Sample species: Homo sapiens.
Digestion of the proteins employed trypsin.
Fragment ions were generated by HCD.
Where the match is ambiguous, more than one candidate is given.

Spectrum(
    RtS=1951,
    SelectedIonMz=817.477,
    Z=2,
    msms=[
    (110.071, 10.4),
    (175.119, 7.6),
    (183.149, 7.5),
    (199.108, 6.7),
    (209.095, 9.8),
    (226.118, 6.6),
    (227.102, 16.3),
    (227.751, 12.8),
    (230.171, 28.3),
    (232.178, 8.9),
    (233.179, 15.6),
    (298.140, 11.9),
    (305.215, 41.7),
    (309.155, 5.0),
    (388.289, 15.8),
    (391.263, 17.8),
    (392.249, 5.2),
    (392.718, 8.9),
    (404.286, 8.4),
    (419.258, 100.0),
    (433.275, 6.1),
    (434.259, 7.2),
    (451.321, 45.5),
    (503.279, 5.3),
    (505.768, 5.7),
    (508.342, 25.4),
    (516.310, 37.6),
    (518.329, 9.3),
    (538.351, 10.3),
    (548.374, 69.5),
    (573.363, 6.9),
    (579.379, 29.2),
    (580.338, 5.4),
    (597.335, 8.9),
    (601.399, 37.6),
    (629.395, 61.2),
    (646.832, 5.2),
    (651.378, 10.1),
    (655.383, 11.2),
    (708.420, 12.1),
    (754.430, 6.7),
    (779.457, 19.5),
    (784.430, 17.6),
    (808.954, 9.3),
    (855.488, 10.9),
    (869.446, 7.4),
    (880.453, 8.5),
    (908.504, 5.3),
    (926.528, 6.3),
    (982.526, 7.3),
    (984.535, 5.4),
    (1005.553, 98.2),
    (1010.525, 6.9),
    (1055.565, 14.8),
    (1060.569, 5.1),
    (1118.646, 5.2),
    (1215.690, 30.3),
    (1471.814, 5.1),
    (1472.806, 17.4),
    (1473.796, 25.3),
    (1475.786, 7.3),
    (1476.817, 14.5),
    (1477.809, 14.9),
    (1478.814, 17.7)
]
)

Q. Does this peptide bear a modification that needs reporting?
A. Yes, record a TMTpro tag on the N-terminus and a TMTpro tag on K10.

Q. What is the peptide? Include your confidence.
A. [TMTpro]-NPLPEAEAGK[TMTpro]
Confidence in the match: very strong

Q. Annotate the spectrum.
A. 199.11 -> internal PE-CO; 227.10 -> internal PE; 298.14 -> internal PEA; 305.22 -> tag ion; 391.26 -> a1+; 419.26 -> b1+; 451.32 -> y1+; 503.28 -> y7++; 508.34 -> y2+; 516.31 -> b2+; 579.38 -> y3+; 601.40 -> a3+; 629.40 -> b3+; 708.42 -> y4+; 779.46 -> y5+; 808.95 -> p-NH3++; 855.49 -> b5+; 908.50 -> y6+; 926.53 -> b6+; 1005.55 -> y7+; 1055.57 -> b7+; 1118.65 -> y8+; 1215.69 -> y9+

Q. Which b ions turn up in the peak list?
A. b1, b2, b3, b5, b6 and b7.